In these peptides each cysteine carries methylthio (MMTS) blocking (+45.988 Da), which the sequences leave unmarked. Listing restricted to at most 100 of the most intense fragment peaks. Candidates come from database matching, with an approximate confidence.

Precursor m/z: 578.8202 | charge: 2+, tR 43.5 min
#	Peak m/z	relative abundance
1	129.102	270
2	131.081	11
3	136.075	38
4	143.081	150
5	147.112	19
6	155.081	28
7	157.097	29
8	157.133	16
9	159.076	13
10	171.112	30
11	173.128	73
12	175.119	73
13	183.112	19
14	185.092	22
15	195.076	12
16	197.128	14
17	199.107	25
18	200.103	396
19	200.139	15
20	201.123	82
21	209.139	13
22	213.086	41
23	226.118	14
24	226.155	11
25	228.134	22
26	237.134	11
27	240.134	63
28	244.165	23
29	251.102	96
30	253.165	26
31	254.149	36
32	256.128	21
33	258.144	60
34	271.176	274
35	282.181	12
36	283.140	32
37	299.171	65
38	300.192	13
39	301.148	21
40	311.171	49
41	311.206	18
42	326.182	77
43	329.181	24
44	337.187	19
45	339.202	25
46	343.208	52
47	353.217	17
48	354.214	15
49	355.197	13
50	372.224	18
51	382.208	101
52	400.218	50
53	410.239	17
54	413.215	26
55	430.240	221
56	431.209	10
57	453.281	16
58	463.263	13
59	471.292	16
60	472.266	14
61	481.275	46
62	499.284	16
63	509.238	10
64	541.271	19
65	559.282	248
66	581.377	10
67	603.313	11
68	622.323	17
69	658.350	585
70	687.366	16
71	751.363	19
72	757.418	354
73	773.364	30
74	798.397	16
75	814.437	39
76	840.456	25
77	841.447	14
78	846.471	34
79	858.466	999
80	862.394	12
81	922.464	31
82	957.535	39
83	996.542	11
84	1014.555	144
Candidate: AAGVTVVESPAR (prob. 99%)
PTMs: none
Formula: C49H85N15O17
Calculated monoisotopic mass: 1155.6248 Da
Share of listed intensity explained: 82%
Bonds covered: 9 of 11
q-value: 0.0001
Measured neutral mass: 1155.626 Da
Labelled peaks: 129.102 internal GV-CO; 143.081 b2; 157.097 internal GV; 173.128 internal VT-CO; 175.119 y1; 183.112 internal VT-H2O; 185.092 internal SP; 200.103 b3; 201.123 internal VT; 228.134 internal AGV; 240.134 internal GVT-H2O; 256.128 internal SPA; 258.144 internal GVT; 271.176 a4; 282.181 internal VTV-H2O; 299.171 b4; 300.192 internal VTV; 326.182 y3-NH3; 329.181 internal AGVT; 343.208 y3; 372.224 a5; 382.208 b5-H2O; 400.218 b5; 413.215 y4-NH3; 430.240 y4; 471.292 a6; 481.275 b6-H2O; 499.284 b6; 541.271 y5-H2O; 559.282 y5; 658.350 y6; 757.418 y7; 840.456 y8-H2O; 841.447 y8-NH3; 858.466 y8; 957.535 y9; 996.542 y10-H2O; 1014.555 y10

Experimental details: The sample derives from Marchantia polymorpha. Proteolytic enzyme: trypsin. Fragmentation: HCD; instrument: Orbitrap Exploris 480.